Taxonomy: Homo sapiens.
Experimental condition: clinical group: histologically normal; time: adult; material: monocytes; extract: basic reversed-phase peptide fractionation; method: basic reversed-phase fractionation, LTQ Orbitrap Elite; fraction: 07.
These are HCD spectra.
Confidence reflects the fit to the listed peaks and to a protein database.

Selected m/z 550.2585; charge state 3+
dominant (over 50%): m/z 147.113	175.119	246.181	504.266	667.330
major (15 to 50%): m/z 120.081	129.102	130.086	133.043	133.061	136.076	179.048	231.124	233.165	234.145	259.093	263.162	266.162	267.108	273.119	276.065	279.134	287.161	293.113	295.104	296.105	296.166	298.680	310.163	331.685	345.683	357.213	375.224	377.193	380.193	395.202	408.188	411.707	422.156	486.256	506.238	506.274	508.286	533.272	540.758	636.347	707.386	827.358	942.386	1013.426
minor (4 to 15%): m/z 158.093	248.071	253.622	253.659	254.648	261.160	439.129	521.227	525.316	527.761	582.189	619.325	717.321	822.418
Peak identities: 129.102 is y1-18, 130.086 is y1-17, 133.043 is C(cam) immonium, 136.076 is Y immonium, 147.113 is y1, 246.181 is y2, 248.071 is internal N[Deamidated]C[Carbamidomethyl]-28, 254.648 is b4^2, 259.093 is internal EE, 266.162 is b2, 267.108 is internal HE, 276.065 is internal N[Deamidated]C[Carbamidomethyl], 293.113 is internal YE, 310.163 is b5-17^2, 345.683 is b6-17^2, 357.213 is y3-18, 375.224 is y3, 377.193 is b3-18, 380.193 is internal HEL, 395.202 is b3, 411.707 is b7^2, 422.156 is internal YEE, 439.129 is internal N[Deamidated]C[Carbamidomethyl]Y, 486.256 is y4-18, 504.266 is y4, 508.286 is b4, 521.227 is internal YEEV, 582.189 is internal C[Carbamidomethyl]YEE, 619.325 is b5-17, 636.347 is b5, 667.330 is y5, 707.386 is b6, 822.418 is b7, 827.358 is y6, 942.386 is y7, 1013.426 is y8
ID: KHELQAN[Deamidated]C[Carbamidomethyl]YEEVK - very strong
Modified residues: deamidation on N7 and carbamidomethylation on C8
Calculated monoisotopic mass: 1647.7563 Da
Mass error: -1.6 ppm
Intensity explained: 61%
Cleavages seen: 11 of 12
From protein: Cofilin-1 (CFL1, P23528)
Position in protein: 132-144
Stretches of unproven order: K1-H2